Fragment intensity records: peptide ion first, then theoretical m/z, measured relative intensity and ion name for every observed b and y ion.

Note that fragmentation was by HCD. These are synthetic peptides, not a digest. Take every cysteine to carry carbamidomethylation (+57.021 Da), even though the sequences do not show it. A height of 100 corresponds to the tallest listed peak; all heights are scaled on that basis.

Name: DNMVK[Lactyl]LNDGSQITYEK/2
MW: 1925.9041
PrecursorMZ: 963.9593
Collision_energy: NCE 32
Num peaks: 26
147.113 8 y(1)
230.077 100 b(2)
276.155 12 y(2)
361.118 66 b(3)
439.219 15 y(3)
460.186 25 b(4)
463.235 1 y(8)++
540.266 31 y(4)
653.350 10 y(5)
660.302 15 b(5)
734.370 2 y(12)++
773.386 4 b(6)
781.409 3 y(6)
849.424 1 y(14)++
868.441 3 y(7)
887.429 1 b(7)
925.463 16 y(8)
1002.456 1 b(8)
1040.490 12 y(9)
1059.478 1 b(9)
1154.532 37 y(10)
1267.616 39 y(11)
1274.568 1 b(11)
1467.733 27 y(12)
1566.801 3 y(13)
1697.841 1 y(14)

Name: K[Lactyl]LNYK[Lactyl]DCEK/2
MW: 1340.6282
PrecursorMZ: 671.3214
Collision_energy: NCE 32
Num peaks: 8
147.113 28 y(1)
276.155 22 y(2)
296.160 1 b(4)++
314.207 95 b(2)
428.250 100 b(3)
591.314 35 b(4)
791.430 4 b(5)
906.457 6 b(6)

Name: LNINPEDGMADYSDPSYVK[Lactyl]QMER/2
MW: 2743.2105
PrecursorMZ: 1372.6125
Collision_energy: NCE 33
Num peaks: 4
175.119 59 y(1)
228.134 69 b(2)
763.377 32 y(5)
1209.593 100 y(9)

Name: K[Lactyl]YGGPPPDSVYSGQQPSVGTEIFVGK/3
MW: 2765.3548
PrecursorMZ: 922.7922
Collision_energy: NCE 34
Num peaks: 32
147.113 10 y(1)
204.134 35 y(2)
288.145 2 b(5)++
303.203 21 y(3)
364.187 9 b(2)
385.198 3 b(7)++
421.208 9 b(3)
442.711 2 b(8)++
450.271 26 y(4)
478.230 19 b(4)
486.227 9 b(9)++
563.355 11 y(5)
567.314 13 y(11)++
575.282 23 b(5)
672.335 18 b(6)
689.320 3 b(13)++
692.398 7 y(6)
793.445 6 y(7)
850.467 37 y(8)
884.415 8 b(8)
949.535 13 y(9)
971.447 17 b(9)
1036.567 14 y(10)
1070.515 24 b(10)
1133.620 100 y(11)
1233.579 12 b(11)
1261.679 3 y(12)
1320.611 5 b(12)
1446.759 7 y(14)
1505.691 3 b(14)
1533.791 4 y(15)
1633.749 4 b(15)

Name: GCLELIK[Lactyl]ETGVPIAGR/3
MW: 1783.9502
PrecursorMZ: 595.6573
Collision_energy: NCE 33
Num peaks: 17
175.119 4 y(1)
232.140 3 y(2)
257.161 26 y(5)++
303.178 17 y(3)
306.695 1 y(6)++
331.143 1 b(3)
416.262 11 y(4)
460.186 1 b(4)
513.314 100 y(5)
550.309 1 y(10)++
573.270 1 b(5)
612.383 5 y(6)
669.404 16 y(7)
770.452 17 y(8)
899.495 12 y(9)
1099.611 4 y(10)
1212.695 1 y(11)

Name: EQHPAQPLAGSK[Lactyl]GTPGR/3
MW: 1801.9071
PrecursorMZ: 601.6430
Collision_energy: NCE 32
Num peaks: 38
165.100 1 y(3)++
175.119 14 y(1)
198.087 1 b(3)++
232.140 3 y(2)
244.135 1 y(5)++
282.132 2 b(5)++
329.193 40 y(3)
344.193 9 y(6)++
346.162 24 b(6)++
387.709 6 y(7)++
394.688 26 b(7)++
395.167 34 b(3)
416.220 9 y(8)++
430.241 13 y(4)
451.230 13 b(8)++
451.738 8 y(9)++
486.749 5 b(9)++
487.262 100 y(5)
492.220 1 b(4)
508.280 3 y(10)++
515.259 1 b(10)++
556.807 5 y(11)++
563.257 4 b(5)
620.836 1 y(12)++
658.833 1 b(12)++
687.378 17 y(6)
691.316 71 b(6)
704.881 1 y(14)++
774.410 16 y(7)
788.369 1 b(7)
831.432 61 y(8)
901.453 7 b(8)
902.469 87 y(9)
972.490 9 b(9)
1015.553 6 y(10)
1029.511 9 b(10)
1112.606 4 y(11)
1116.543 9 b(11)

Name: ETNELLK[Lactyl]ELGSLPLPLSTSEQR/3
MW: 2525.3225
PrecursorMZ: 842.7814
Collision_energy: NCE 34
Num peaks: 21
175.119 10 y(1)
231.098 3 b(2)
303.178 10 y(2)
345.140 3 b(3)
450.737 3 b(7)++
459.238 25 y(8)++
474.183 4 b(4)
515.780 4 y(9)++
519.252 3 y(4)
587.267 6 b(5)
620.300 4 y(5)
700.351 7 b(6)
707.332 28 y(6)
820.416 10 y(7)
900.467 10 b(7)
917.469 82 y(8)
1029.510 16 b(8)
1030.553 11 y(9)
1127.605 100 y(10)
1142.594 6 b(9)
1384.743 5 y(13)

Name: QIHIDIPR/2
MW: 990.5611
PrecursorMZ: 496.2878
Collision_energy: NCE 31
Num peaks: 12
175.119 100 y(1)
242.150 15 b(2)
272.172 47 y(2)
375.716 79 y(6)++
379.209 13 b(3)
385.256 79 y(3)
500.283 64 y(4)
613.367 69 y(5)
720.404 1 b(6)
750.426 79 y(6)
817.457 1 b(7)
863.510 1 y(7)